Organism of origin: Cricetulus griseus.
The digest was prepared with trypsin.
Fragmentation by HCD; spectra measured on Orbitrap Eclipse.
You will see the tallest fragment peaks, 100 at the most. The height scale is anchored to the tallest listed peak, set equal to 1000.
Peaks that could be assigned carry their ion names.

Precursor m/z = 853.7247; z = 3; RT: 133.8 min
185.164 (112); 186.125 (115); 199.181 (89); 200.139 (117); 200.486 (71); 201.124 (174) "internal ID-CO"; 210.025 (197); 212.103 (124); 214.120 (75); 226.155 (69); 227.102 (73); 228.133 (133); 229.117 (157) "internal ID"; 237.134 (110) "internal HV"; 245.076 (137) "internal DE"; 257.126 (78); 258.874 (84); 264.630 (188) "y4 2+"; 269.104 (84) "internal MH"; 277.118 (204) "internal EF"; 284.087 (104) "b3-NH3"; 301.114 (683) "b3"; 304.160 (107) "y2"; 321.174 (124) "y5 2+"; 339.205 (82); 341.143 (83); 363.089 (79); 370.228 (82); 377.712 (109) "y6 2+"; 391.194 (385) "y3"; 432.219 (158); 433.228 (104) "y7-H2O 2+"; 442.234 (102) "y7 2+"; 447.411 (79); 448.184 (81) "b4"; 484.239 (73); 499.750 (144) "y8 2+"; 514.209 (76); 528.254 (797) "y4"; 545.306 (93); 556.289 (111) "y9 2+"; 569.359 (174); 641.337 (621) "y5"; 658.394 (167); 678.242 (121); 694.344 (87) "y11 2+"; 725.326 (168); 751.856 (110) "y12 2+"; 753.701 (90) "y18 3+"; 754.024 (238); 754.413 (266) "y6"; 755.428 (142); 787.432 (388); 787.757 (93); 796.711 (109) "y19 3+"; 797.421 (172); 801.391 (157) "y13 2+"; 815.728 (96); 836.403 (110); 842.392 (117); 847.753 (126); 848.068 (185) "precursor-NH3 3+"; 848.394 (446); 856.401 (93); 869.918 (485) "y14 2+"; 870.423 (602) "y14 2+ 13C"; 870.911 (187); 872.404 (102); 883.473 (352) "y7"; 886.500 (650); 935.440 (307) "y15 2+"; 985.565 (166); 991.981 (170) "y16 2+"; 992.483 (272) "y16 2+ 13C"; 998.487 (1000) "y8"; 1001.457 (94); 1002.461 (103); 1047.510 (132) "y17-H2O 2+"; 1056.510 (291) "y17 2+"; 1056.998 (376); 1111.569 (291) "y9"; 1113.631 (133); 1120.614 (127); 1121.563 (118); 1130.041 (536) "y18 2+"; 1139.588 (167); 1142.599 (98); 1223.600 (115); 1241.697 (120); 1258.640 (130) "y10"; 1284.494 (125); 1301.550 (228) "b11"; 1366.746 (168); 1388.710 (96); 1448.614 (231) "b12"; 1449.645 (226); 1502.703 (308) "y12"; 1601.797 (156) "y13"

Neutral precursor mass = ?
Mass (neutral) 2558.152 Da, computed as (m/z − 1.00728) × 3.

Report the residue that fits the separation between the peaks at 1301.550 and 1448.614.
Spacing 147.064 -> phenylalanine (F), residue mass 147.068.

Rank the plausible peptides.
NGEFELMHVDEFIDELLHSER
Conf.: 0.99